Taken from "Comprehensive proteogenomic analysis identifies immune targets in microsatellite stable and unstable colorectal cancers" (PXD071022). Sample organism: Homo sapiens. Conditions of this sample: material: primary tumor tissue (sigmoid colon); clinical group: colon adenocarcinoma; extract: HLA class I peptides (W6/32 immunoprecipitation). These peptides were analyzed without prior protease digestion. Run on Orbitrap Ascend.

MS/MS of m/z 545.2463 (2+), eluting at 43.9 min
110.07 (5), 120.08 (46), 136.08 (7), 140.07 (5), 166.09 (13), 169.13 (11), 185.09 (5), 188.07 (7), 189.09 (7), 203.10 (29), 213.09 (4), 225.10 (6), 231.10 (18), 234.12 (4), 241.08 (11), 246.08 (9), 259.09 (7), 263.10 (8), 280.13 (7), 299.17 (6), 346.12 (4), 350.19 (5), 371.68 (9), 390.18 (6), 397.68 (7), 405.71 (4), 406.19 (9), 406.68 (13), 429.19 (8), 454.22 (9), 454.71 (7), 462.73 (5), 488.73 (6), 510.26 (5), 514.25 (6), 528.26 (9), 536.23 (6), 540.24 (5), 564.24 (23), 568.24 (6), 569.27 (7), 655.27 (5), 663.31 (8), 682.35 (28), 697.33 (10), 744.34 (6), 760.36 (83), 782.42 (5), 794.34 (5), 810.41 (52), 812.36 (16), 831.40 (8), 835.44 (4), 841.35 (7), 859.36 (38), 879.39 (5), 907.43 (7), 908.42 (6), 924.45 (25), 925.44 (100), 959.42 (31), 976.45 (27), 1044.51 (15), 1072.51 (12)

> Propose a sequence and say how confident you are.
EEAPVSSHSF 0.99

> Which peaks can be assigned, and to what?
110.07  immonium H
120.08  immonium F
166.09  y(1)+
231.10  a(2)+
241.08  b(2)-H2O+
259.09  b(2)+
371.68  y(7)-H2O++
390.18  y(3)+
564.24  y(5)+
663.31  y(6)+
760.36  y(7)+
831.40  y(8)+
Apparently also in the isolation window: LPREGEQNF (2+, m/z 545.27): y(2)+ 280.13, b(6)+ 682.35, b(7)+ 810.41, y(7)+ 879.39, b(8)+ 924.45, y(8)+ 976.45